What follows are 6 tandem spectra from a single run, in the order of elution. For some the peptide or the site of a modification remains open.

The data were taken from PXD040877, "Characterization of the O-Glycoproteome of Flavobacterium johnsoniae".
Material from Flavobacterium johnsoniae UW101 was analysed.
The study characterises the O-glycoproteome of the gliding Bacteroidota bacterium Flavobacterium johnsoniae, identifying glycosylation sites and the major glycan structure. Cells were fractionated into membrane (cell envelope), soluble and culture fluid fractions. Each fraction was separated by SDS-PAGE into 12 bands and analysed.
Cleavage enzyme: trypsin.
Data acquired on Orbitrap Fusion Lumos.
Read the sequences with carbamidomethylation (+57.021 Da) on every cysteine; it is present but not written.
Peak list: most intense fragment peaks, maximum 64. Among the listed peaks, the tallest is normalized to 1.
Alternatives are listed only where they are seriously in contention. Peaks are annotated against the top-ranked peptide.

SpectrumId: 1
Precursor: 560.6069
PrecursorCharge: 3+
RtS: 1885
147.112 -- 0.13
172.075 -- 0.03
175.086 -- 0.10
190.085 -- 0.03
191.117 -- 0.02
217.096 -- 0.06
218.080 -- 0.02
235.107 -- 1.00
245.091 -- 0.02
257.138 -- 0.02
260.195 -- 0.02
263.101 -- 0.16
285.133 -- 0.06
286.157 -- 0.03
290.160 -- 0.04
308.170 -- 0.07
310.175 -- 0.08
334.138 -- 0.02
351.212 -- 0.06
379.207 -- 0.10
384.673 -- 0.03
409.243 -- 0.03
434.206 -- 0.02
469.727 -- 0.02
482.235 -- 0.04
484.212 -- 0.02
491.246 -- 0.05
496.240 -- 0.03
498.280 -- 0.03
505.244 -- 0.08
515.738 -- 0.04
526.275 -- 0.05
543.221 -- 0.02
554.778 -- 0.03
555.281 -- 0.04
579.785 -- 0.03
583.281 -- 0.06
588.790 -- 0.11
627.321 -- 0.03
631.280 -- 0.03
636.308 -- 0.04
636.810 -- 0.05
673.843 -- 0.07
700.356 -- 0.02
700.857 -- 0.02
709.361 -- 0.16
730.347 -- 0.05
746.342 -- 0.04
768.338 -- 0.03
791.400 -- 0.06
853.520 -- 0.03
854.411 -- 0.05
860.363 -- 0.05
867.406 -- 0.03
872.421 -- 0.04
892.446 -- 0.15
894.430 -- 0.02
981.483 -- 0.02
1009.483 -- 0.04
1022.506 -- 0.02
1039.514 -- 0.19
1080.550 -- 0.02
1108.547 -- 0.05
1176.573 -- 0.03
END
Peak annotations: no ion series assigned
Top candidate: unassigned

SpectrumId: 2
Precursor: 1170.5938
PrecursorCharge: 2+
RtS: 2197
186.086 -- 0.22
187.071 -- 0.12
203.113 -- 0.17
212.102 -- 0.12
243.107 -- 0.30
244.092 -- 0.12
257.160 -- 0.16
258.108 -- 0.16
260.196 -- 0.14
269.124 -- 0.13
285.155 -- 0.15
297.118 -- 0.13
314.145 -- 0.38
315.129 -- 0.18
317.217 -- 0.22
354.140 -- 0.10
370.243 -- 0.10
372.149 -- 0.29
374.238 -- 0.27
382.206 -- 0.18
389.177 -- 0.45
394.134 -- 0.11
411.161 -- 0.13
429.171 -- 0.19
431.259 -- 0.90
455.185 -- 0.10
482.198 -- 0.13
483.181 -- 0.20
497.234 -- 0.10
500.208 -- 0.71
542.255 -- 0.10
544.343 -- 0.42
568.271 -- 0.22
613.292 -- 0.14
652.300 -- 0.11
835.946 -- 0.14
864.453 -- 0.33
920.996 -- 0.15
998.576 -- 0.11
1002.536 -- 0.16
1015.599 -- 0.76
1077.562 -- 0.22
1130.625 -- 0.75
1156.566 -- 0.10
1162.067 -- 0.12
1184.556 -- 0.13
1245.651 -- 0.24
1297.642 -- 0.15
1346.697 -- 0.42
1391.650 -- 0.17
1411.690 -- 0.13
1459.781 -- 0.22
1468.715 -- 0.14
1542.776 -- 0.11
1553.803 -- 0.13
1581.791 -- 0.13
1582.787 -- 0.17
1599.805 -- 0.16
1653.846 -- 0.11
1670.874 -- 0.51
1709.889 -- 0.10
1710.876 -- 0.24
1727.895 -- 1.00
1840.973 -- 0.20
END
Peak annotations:
260.196 y2+
317.217 y3+
374.238 y4+
431.259 y5+
544.343 y6+
1015.599 y9+
1130.625 y10+
1245.651 y11+
1346.697 y12+
1459.781 y13+
1670.874 y15+
835.946 y15++
1727.895 y16+
864.453 y16++
1840.973 y17+
920.996 y17++
1077.562 y21++
187.071 b2+
258.108 b3+
315.129 b4+
372.149 b5+
500.208 b6+
613.292 b7+
998.576 y9-NH3+
1653.846 y15-NH3+
1709.889 y16-H2O+
1710.876 y16-NH3+
297.118 b4-H2O+
354.140 b5-H2O+
482.198 b6-H2O+
483.181 b6-NH3+
652.300 b8-H2O+
186.086 int. GQ
212.102 int. PN
243.107 int. GGQ
244.092 int. DAG
269.124 int. GPN
285.155 int. LGGG
314.145 int. AGGQ
382.206 int. IGPN
Top candidate: ADAGGQIGPNLTDDRW(ox)ILGGGIK
How sure: 70%
Other candidates: -

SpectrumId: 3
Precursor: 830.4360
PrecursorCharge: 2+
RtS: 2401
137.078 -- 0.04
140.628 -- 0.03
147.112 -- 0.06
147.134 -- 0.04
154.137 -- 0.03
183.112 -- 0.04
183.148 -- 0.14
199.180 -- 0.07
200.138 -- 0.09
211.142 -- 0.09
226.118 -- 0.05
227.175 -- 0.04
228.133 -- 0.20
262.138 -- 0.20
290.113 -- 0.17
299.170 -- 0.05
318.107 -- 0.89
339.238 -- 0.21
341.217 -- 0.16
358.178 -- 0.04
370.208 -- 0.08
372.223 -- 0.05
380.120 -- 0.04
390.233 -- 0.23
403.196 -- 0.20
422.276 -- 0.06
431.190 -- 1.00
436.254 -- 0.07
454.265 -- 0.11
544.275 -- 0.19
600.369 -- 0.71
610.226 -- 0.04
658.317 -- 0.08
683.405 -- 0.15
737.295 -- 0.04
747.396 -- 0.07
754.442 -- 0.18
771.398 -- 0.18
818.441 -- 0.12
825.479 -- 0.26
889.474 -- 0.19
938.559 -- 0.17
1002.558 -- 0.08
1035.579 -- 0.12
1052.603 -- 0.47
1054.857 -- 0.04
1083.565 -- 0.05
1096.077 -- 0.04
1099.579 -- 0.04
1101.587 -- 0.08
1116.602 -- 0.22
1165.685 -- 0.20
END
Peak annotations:
147.112 y1+
262.138 y2+
390.233 y3+
600.369 y5+
747.396 y6+
818.441 y7+
889.474 y8+
1002.558 y9+
1116.602 y10+
318.107 b3+
431.190 b4+
544.275 b5+
658.317 b6+
771.398 b7+
372.223 y3-H2O+
683.405 y6-CH4SO+
754.442 y7-CH4SO+
825.479 y8-CH4SO+
938.559 y9-CH4SO+
1052.603 y10-CH4SO+
1099.579 y10-NH3+
1165.685 y11-CH4SO+
290.113 a3+
403.196 a4+
183.148 int. PI-CO
199.180 int. LI-CO
200.138 int. IN-CO
211.142 int. PI
227.175 int. LI
228.133 int. IN
299.170 int. NLA
339.238 int. PIK
341.217 int. LIN
358.178 int. M(ox)PI
370.208 int. NLAA
454.265 int. PIKD
Top candidate: GD(-h2o)YLINLAAM(ox)PIKDK
How sure: 85%
Other candidates: -
Order taken from the database: G1-Y3, P11-I12

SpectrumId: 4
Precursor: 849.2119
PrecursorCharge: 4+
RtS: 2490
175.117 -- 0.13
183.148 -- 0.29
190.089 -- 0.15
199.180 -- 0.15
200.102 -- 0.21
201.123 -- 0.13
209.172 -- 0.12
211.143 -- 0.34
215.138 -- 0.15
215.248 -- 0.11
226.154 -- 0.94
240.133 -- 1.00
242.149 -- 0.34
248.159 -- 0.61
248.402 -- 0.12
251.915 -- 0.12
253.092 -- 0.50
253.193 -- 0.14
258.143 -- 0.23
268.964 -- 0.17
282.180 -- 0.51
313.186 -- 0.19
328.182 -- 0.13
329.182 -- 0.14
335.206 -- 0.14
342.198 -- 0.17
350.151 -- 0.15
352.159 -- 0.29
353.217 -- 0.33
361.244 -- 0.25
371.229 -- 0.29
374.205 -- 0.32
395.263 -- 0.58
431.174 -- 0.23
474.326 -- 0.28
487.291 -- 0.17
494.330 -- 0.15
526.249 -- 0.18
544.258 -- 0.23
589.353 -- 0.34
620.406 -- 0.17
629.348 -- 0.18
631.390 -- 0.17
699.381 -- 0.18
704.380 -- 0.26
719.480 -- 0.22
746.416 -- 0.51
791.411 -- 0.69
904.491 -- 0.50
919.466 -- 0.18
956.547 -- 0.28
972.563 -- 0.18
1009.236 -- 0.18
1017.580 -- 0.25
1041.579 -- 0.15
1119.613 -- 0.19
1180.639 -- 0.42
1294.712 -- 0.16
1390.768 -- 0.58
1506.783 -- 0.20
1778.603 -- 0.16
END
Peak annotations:
248.159 y2+
361.244 y3+
474.326 y4+
589.353 y5+
704.380 y6+
791.411 y7+
904.491 y8+
1017.580 y9+
1180.639 y10+
1390.768 y12+
258.143 b2+
371.229 b3+
919.466 b8+
240.133 b2-H2O+
353.217 b3-H2O+
699.381 b6-H2O+
282.180 int. PLA
313.186 int. IQA
342.198 int. DLL
350.151 int. AFM
352.159 int. VHD
374.205 int. PLY
395.263 int. PLAI
431.174 int. ISN(deam)D
487.291 int. PLYI
494.330 int. PLAIV
620.406 int. PKPLAI
631.390 int. PLAIVH
Top candidate: EKIQAFMANPKPLAIVHDPLYIISN(deam)DLLTK
How sure: 90%
Other candidates: -
Order taken from the database: E1-K2, Q4-A8, N9-D18, P19-L20, T29-K30

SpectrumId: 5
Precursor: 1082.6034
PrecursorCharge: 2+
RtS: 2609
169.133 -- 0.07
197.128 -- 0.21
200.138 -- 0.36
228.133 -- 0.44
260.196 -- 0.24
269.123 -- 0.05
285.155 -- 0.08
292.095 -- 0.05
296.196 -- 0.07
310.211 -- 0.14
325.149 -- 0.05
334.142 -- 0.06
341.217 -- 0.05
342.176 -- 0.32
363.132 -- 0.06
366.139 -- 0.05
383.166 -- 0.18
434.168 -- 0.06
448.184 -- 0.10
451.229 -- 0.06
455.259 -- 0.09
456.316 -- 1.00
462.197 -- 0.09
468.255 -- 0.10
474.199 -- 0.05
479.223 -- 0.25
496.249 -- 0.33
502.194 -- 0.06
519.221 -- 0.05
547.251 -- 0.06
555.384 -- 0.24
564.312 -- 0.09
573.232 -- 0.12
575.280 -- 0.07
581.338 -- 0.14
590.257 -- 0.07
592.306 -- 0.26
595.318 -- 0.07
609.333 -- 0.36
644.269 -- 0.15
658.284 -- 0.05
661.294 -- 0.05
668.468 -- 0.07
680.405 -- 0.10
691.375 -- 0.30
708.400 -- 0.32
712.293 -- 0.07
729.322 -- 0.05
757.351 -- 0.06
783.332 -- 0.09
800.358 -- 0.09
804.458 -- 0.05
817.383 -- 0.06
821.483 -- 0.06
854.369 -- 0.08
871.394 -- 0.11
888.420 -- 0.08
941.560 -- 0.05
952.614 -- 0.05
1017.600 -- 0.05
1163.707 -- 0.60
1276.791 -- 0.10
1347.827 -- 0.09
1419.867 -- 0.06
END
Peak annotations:
260.196 y2+
456.316 y4+
555.384 y5+
668.468 y6+
952.614 y9+
1163.707 y11+
1276.791 y12+
1347.827 y13+
228.133 b2+
342.176 b3+
455.259 b4+
817.383 b8+
888.420 b9+
325.149 b3-NH3+
658.284 b6-NH3+
729.322 b7-NH3+
800.358 b8-NH3+
871.394 b9-NH3+
200.138 a2+
169.133 int. VP-CO
197.128 int. VP
269.123 int. PNG
285.155 int. NLG
292.095 int. GM(diox)A
296.196 int. VPV
310.211 int. IVP
334.142 int. LGM(diox)
341.217 int. INL
363.132 int. GM(diox)AA
383.166 int. PNGN
448.184 int. NLGM(diox)
496.249 int. PNGNL
609.333 int. PNGNLI
Top candidate: NINLGM(diox)AAALPNGNLIVPVIK
How sure: 90%
Other candidates: -
Order taken from the database: N1-I2, G5-A8, P11-N12, G13-L15, P18-V19, I20-K21

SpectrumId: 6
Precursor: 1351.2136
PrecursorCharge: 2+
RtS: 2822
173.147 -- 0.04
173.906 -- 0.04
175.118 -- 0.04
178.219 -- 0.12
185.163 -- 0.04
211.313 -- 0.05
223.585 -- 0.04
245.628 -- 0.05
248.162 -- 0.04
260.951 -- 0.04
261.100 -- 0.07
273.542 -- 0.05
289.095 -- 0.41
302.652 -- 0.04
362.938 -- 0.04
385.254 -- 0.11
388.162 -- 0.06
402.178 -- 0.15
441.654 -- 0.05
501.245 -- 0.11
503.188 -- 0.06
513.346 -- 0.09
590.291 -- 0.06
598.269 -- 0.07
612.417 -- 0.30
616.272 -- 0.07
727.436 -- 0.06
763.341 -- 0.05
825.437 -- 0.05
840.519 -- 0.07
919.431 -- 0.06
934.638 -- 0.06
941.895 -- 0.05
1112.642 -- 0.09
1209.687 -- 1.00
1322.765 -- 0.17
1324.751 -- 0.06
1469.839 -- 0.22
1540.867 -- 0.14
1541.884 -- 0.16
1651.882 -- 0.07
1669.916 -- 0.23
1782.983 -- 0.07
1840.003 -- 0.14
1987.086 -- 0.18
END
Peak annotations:
175.118 y1+
385.254 y3+
513.346 y4+
612.417 y5+
727.436 y6+
840.519 y7+
1112.642 y10+
1209.687 y11+
1322.765 y12+
1469.839 y13+
1540.867 y14+
1669.916 y15+
1782.983 y16+
1840.003 y17+
1987.086 y18+
289.095 b3+
402.178 b4+
501.245 b5+
616.272 b6+
919.431 b9+
1651.882 y15-H2O+
598.269 b6-H2O+
261.100 a3+
Top candidate: (carb)-GGMIVDVFGIEAFLPGSQIDVKPIR
How sure: 85%
Other candidates: -
Order taken from the database: G1-M3, G16-Q18, P23-I24